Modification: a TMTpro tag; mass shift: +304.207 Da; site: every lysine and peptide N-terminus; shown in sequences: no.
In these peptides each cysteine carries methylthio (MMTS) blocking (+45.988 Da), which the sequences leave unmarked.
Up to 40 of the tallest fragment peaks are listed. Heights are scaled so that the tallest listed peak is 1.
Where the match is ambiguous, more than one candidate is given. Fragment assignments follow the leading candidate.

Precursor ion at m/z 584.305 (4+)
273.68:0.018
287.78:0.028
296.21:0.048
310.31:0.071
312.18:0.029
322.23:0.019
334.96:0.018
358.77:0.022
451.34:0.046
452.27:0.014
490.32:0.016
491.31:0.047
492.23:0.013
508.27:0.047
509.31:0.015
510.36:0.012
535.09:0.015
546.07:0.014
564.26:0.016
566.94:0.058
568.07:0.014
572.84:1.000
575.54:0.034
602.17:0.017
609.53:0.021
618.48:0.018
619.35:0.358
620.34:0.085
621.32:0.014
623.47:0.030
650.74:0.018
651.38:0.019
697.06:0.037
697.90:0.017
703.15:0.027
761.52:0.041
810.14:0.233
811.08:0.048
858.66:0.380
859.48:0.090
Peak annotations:
m/z 572.84: y15^3
m/z 858.66: y15^2
m/z 619.35: b2
m/z 810.14: y14^2
m/z 620.34: b2 13C
m/z 491.31: b1
m/z 761.52: y13^2
m/z 697.06: y12^2
m/z 623.47: y11^2
m/z 312.18: y2
m/z 492.23: b1 13C
Interpretation: WQPPEFLLVHDSGPDHR [0.99]
Bond coverage: 7 of 16
From protein: Protein SON (SON, P18583)
Location: 2385-2401
Neutral mass: 2333.191 Da

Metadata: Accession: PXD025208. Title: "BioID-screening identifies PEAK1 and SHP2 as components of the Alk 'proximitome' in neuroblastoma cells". The analysed material came from Homo sapiens. Experimental condition: strain: neuroblastoma cell line expressing inducible ALK-BirA*; material: cells; extract: streptavidin pull-down of biotinylated proteins. Cleaved with trypsin. Acquired on Orbitrap Fusion Lumos with CID. Fragments were measured at unit resolution, so match them within 0.5 m/z.